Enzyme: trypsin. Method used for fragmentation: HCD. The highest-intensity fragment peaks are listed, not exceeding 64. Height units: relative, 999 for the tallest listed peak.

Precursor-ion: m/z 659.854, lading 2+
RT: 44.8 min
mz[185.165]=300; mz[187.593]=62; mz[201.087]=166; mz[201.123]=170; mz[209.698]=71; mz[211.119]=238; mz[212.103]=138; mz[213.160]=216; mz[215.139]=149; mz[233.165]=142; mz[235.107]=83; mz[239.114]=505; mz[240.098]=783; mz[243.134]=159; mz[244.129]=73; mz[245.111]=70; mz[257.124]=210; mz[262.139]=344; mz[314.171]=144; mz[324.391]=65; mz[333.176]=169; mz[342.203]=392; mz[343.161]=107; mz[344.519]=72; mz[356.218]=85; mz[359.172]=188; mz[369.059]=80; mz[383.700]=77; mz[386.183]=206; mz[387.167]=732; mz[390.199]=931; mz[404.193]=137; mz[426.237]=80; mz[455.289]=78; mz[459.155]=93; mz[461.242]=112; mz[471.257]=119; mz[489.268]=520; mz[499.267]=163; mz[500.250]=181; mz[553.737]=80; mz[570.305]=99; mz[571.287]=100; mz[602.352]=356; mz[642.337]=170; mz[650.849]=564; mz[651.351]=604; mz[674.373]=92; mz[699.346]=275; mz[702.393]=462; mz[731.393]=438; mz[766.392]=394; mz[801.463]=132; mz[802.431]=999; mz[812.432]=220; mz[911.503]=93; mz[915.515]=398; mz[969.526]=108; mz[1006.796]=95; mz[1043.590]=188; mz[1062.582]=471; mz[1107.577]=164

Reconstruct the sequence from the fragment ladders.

Precursor record: m/z 659.854 | charge 2+ | neutral mass 1317.693 Da.

From the C-terminus, the y series, with water plus one proton (19.018) as its origin:
y2 262.139: +243.121 = a gap that could be D + K, or R + S
y3 333.176: +71.037 = A
y4 390.199: +57.023 = G
y5 489.268: +99.069 = V
y6 602.352: +113.084 = L/I
y7 731.393: +129.041 = E
y8 802.431: +71.038 = A
y9 915.515: +113.084 = L/I
y10 1062.582: +147.067 = F
From the final y ion to the whole peptide (MH+): 256.12 = a gap consistent with Q + Q

b ladder, read from the N-terminal end, beginning with a proton (1.007):
b2 257.124: +256.117 = a gap consistent with Q + Q
b3 404.193: +147.069 = F

These singly charged ions give only part of the sequence: (256.117 Da)FLAELVGA(243.121 Da). Mass does not tell L from I, so L stands for either.

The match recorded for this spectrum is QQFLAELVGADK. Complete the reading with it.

QQ weighs 256.117, for the gap of 256.117.
DK weighs 243.122, for the gap of 243.121.
Calculated mass 1317.693 Da; observed 1317.693 Da.

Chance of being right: 99%
Interpreted peaks:
185.165 → LV-CO internal
201.087 → AE internal
213.160 → LV internal
215.139 → EL-CO internal
239.114 → b2-H2O
240.098 → b2-NH3
243.134 → EL internal
244.129 → y2-H2O
245.111 → y2-NH3
257.124 → b2
262.139 → y2
314.171 → LAE internal
333.176 → y3
342.203 → ELV internal
343.161 → VGAD internal
386.183 → b3-H2O
387.167 → b3-NH3
390.199 → y4
404.193 → b3
461.242 → FLAE internal
471.257 → y5-H2O
489.268 → y5
499.267 → b4-H2O
500.250 → b4-NH3
570.305 → b5-H2O
571.287 → b5-NH3
602.352 → y6
650.849 → p-H2O++
651.351 → p-H2O++ isotope
699.346 → b6-H2O
731.393 → y7
802.431 → y8
812.432 → b7-H2O
911.503 → b8-H2O
915.515 → y9
1062.582 → y10